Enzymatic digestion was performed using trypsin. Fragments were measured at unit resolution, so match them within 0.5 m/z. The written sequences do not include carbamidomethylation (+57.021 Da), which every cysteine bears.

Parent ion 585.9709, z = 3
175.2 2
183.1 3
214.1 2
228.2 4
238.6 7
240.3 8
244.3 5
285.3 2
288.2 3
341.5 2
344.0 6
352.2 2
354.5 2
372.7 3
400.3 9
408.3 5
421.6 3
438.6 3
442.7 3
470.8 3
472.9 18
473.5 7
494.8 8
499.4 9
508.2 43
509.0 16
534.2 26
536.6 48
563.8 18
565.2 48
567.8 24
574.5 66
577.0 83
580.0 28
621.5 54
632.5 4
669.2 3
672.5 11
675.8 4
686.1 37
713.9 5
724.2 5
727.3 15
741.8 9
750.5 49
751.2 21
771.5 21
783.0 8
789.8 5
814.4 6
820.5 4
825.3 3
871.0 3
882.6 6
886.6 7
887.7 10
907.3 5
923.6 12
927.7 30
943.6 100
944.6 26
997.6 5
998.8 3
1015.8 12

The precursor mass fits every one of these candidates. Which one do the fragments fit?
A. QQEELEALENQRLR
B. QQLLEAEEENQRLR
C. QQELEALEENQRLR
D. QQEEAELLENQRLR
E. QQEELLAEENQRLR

E.

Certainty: confident, 99%
Explained peaks: y10++ = 621.5, y12++ = 750.5, y9++ = 565.2, y8++ = 508.2, y11++ = 686.1, y7++ = 472.9, y8 = 1015.8, b8-H2O = 923.6, y8-H2O++ = 499.4, b2-NH3 = 240.3, y5++ = 344.0, y2 = 288.2, y1 = 175.2